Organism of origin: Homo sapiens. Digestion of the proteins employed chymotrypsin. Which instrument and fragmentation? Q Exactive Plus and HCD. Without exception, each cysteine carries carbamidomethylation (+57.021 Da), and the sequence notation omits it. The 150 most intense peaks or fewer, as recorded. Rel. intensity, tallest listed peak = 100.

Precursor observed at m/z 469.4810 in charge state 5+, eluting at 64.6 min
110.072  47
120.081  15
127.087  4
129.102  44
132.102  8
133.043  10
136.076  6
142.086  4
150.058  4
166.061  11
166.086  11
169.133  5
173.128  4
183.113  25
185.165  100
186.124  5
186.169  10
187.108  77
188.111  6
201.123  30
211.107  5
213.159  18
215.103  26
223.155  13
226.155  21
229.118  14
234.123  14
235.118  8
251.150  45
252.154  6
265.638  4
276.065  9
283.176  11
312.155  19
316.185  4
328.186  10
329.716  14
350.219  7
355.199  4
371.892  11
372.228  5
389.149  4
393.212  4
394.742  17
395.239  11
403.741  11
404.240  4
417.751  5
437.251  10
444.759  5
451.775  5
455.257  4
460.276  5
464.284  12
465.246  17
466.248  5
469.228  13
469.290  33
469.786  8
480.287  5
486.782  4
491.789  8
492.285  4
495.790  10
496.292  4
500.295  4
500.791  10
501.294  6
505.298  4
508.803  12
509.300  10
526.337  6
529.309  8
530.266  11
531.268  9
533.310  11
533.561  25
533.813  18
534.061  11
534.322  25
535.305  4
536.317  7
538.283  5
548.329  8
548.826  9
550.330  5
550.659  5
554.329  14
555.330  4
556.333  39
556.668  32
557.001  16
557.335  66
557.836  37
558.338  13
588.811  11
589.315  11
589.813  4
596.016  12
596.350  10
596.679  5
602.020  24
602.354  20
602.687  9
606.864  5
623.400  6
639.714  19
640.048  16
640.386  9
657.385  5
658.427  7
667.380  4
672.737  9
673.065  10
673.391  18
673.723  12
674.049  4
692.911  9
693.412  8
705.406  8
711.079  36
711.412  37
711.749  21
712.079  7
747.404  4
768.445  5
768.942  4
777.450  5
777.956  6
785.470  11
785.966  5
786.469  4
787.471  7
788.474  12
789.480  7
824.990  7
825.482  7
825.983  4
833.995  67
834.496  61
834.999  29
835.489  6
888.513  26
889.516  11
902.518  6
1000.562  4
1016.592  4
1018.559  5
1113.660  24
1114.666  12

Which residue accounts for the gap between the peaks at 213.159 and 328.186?
The gap comes to 115.027. The residue that fits is aspartate (D), residue mass 115.027.

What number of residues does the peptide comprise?
21 amino acid residues.

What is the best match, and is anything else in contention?
- VIDVLHPGKATVPKTEIREKL - 99%

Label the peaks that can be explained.
185.165 -> a2, 187.108 -> internal-DV-CO, 833.995 -> y15 2+, 557.335 -> y9 2+, 834.496 -> y15 2+ 13C, 110.072 -> H immonium, 251.150 -> internal-LH, 556.333 -> y15 3+, 557.836 -> y9 2+ 13C, 711.412 -> y19 3+ 13C, 711.079 -> y19 3+, 556.668 -> y15 3+ 13C, 201.123 -> internal-TV, 834.999 -> y15 2+ 13C2, 888.513 -> y7, 215.103 -> internal-DV, 183.113 -> internal-TV-H2O, 602.020 -> y16 3+, 1113.660 -> y9, 711.749 -> y19 3+ 13C2, 226.155 -> internal-PK, 602.354 -> y16 3+ 13C, 639.714 -> y17 3+, 213.159 -> b2, 465.246 -> internal-DVLH, 557.001 -> y15 3+ 13C2, 640.048 -> y17 3+ 13C, 329.716 -> y5 2+, 229.118 -> internal-ID, 554.329 -> internal-PGKATV, 223.155 -> internal-LH-CO, 558.338 -> y9 2+ 13C2, 1114.666 -> y9 13C, 508.803 -> y8 2+, 371.892 -> y9 3+, 785.470 -> y14 2+, 889.516 -> y7 13C, 283.176 -> internal-PGK, 328.186 -> b3, 673.065 -> y18 3+ 13C, 509.300 -> y8 2+ 13C, 186.169 -> a2 13C, 692.911 -> y12 2+, 602.687 -> y16 3+ 13C2, 672.737 -> y18 3+, 640.386 -> y17 3+ 13C2, 548.826 -> y9-NH3 2+, 132.102 -> y1, 693.412 -> y12 2+ 13C, 548.329 -> y9-H2O 2+, 235.118 -> internal-HP, 350.219 -> internal-VLH, 712.079 -> y19 3+ 13C3, 824.990 -> y15-H2O 2+, 825.482 -> y15-NH3 2+, 658.427 -> y5, 787.471 -> y6, 188.111 -> internal-DV-CO 13C, 252.154 -> internal-LH 13C, 902.518 -> y16 2+, 785.966 -> y14 2+ 13C, 444.759 -> y7 2+, 466.248 -> internal-DVLH 13C, 606.864 -> y10 2+, 372.228 -> y9 3+ 13C, 186.124 -> internal-GK, 480.287 -> b9 2+, 500.295 -> y8-NH3 2+, 173.128 -> internal-TV-CO, 786.469 -> y14 2+ 13C2, 555.330 -> internal-PGKATV 13C, 455.257 -> internal-PGKAT, 825.983 -> y15-NH3 2+ 13C

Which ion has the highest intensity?
That peak, m/z 185.165, is a2: the first 2 residues (VI), charge 1+, minus CO.